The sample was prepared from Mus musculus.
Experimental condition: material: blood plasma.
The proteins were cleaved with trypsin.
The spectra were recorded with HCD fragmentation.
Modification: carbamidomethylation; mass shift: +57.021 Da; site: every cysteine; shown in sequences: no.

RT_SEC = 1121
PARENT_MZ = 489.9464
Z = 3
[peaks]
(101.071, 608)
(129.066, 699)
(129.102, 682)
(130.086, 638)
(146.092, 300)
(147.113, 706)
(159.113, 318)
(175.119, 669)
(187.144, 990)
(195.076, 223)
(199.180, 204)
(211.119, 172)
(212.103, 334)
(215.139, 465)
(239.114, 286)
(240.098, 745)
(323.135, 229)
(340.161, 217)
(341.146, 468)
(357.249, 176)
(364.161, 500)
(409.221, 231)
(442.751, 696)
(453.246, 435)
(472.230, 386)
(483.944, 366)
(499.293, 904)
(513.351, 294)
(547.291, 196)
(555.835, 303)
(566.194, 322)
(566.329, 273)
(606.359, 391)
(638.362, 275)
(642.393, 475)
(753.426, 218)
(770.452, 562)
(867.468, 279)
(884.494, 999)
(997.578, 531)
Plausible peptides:
#1 QQTLLNQERPIK (99%)
PTMs: none; Molecular formula: C63H110N20O20; Precursor error: -2.1 ppm; Bonds covered: 9 of 11; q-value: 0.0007; Species: Mus musculus; Precursor neutral mass: 1466.817 Da; Specificity: one end was not made by the enzyme; Residues the ladder does not order: P10-I11
Fragment assignments: y1 +K at 147.113; y3 +PI at 357.249; y4 +R at 513.351; y5 +E at 642.393; y6 +Q at 770.452; y7 +N at 884.494; y7 2+ at 442.751; y8 +L at 997.578; y8 2+ at 499.293; y9 2+ +L at 555.835; y10 2+ +T at 606.359; y1-H2O at 129.102; y1-NH3 at 130.086; y6-NH3 at 753.426; y7-NH3 at 867.468; b2-H2O at 239.114; b2-NH3 at 240.098; b3-H2O at 340.161; b3-NH3 at 341.146; b4-H2O at 453.246; b5-H2O at 566.329; b9-H2O 2+ at 547.291; a1 at 101.071; precursor-H2O 3+ at 483.944; int. TL-CO at 187.144; int. TL at 215.139